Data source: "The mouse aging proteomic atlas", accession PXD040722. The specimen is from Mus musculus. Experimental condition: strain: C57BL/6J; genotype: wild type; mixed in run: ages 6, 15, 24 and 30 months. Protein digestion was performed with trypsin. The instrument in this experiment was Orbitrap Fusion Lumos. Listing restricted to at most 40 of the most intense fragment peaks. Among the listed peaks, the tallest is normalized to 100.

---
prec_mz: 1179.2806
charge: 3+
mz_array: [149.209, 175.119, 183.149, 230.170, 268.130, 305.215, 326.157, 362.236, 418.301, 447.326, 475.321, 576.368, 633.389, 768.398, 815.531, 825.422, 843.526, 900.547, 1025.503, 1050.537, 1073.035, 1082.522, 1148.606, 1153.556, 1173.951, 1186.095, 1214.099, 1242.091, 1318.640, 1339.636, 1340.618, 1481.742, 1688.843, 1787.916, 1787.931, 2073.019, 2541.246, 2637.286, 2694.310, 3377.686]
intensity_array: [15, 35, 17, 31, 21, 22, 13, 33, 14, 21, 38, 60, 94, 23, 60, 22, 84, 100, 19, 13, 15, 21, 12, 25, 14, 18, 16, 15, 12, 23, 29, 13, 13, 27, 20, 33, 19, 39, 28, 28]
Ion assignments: y1 +R 175.119; y8 768.398; y9 +G 825.422; y11 +P[Oxidation]S 1025.503; y12 +G 1082.522; y13 +A 1153.556; y15 +GE 1339.636; y26 2+ 1318.640; b1 +[TMTpro]-G 362.236; b2 +L 475.321; b3 +T 576.368; b4 +G 633.389; b6 +PI 843.526; b7 +G 900.547; a2 447.326; a6 815.531; int. P[Oxidation]GP 268.130; intact tag 305.215
Possible peptides: {"[TMTpro]-GLTGPIGP[Oxidation]P[Oxidation]GPAGAP[Oxidation]GDK[TMTpro]GEAGP[Oxidation]SGPP[Oxidation]GPTGAR": "doubtful", "[TMTpro]-GLTGPIGPP[Oxidation]GP[Oxidation]AGAP[Oxidation]GDK[TMTpro]GEAGP[Oxidation]SGPP[Oxidation]GPTGAR": "doubtful"}